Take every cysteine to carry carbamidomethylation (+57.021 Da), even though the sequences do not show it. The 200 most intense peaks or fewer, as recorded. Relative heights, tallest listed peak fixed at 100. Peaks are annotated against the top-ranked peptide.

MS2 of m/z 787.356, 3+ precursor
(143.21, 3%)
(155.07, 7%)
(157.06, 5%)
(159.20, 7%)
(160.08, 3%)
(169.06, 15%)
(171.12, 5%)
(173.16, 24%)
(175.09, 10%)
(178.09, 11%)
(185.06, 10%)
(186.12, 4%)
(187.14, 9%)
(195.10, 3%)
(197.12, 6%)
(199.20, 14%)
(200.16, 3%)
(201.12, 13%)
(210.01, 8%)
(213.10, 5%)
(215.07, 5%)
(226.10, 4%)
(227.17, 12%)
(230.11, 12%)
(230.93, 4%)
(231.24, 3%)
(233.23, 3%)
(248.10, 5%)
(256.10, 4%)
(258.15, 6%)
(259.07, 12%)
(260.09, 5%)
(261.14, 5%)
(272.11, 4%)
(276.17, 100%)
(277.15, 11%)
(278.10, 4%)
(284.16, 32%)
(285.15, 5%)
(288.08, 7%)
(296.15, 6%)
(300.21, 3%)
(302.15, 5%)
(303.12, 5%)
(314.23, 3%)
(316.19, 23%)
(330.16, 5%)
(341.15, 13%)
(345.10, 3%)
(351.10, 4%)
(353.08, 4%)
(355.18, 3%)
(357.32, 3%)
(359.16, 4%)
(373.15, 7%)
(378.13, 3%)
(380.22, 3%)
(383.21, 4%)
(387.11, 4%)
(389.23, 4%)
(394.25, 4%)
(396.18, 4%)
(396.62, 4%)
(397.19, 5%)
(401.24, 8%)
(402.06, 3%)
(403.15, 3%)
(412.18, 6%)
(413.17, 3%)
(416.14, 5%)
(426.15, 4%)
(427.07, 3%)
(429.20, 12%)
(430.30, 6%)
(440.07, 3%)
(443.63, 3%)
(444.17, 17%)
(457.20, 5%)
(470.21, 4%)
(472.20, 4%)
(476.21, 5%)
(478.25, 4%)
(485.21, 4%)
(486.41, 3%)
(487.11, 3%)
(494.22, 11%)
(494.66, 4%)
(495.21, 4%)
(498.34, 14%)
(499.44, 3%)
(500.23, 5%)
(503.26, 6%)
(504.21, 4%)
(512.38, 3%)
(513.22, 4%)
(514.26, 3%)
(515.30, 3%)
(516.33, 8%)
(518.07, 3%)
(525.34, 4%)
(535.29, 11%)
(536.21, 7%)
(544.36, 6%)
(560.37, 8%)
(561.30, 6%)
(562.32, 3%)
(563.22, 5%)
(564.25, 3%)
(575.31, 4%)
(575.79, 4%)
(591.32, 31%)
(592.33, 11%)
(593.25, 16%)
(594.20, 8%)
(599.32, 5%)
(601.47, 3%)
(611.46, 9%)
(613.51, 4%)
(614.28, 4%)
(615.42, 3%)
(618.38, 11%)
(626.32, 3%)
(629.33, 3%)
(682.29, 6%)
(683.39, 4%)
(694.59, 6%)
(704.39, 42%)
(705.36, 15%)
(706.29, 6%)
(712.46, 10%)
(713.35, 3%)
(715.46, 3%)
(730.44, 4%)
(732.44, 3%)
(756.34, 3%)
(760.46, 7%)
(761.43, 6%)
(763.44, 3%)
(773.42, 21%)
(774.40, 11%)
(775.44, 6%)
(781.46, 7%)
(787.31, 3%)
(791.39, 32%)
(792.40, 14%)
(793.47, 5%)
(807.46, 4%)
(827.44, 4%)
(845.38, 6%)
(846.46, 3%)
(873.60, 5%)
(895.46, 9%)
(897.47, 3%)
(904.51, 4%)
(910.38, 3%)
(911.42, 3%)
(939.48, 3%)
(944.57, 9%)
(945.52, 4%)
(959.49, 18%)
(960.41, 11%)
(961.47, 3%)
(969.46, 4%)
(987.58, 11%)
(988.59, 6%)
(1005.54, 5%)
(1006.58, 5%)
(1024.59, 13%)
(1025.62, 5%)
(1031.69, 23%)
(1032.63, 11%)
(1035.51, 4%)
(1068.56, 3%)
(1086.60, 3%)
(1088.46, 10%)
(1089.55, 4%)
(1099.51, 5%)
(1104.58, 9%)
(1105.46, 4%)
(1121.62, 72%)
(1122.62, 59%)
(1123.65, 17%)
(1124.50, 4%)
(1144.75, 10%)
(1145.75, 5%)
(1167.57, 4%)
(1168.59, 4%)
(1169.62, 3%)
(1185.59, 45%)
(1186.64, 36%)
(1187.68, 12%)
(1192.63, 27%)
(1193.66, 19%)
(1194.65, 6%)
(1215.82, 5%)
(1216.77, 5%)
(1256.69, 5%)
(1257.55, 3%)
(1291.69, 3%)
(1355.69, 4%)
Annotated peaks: 175.09 [y1], 248.10 [a2], 276.17 [b2 or y2], 373.15 [b3], 444.17 [b4], 478.25 [y4], 535.29 [y5], 591.32 [b5], 592.33 [b5 iso1], 593.25 [y10^2], 682.29 [y6], 704.39 [b6], 705.36 [b6 iso1], 773.42 [b7-H2O], 774.40 [b7-H2O iso1], 791.39 [b7], 792.40 [b7 iso1], 845.38 [y7], 846.46 [y7 iso1], 904.51 [b8], 959.49 [y8], 960.41 [y8 iso1], 987.58 [b9-H2O], 988.59 [b9-H2O iso1], 1005.54 [b9], 1088.46 [y9], 1089.55 [y9 iso1], 1104.58 [b10], 1105.46 [b10 iso1], 1185.59 [y10], 1186.64 [y10 iso1], 1256.69 [y11], 1257.55 [y11 iso1], 1355.69 [y12]
Interpretation: CDPAFLSITVAPENYM[Oxidation]GSDTR (prob. 99%)
PTMs: oxidation on M16
Theoretical neutral mass: 2359.0460 Da
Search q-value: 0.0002
Residues the ladder does not order: C1-P3, S18-T20

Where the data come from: The enzyme used for digestion was trypsin. Fragmentation mode: HCD. Expect fragment mass errors of up to 0.5 m/z.